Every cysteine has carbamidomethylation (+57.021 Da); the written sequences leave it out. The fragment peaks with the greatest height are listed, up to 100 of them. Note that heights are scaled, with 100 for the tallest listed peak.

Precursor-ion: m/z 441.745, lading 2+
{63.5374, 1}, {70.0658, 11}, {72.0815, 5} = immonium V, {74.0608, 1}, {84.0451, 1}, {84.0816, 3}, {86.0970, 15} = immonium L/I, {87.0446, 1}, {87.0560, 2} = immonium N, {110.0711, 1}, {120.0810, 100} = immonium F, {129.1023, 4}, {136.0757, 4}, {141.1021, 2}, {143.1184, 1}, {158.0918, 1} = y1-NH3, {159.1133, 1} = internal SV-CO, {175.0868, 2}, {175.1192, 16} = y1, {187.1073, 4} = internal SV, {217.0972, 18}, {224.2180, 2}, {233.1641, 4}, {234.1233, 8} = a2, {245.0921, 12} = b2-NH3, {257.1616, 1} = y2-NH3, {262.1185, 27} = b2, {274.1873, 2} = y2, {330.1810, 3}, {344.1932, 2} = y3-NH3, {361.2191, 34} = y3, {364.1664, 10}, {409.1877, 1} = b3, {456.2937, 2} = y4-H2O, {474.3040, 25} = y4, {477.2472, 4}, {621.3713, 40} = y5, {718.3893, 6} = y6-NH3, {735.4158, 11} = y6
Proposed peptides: {"FNFLSVR": "very strong, 99%"}
Elemental formula: C42H63N11O10; Monoisotopic mass: 881.4759 Da; Share of listed intensity explained: 81%; Bonds covered: 6 of 6; Source protein: alpha-glucosidase (BJF96_g6642, A0A2J8DG16); Location: 702-708; Species: Verticillium dahliae

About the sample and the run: The sample was prepared from Verticillium dahliae JR2. The sample: strain: JR2; material: mycelium; medium: simulated xylem medium; time: 2 days; extract: GFP pull-down eluate. Digestion was done with trypsin. Mass spectrometer used: Q Exactive HF. Fragments with a clear isotope pattern were recalculated as singly charged ions.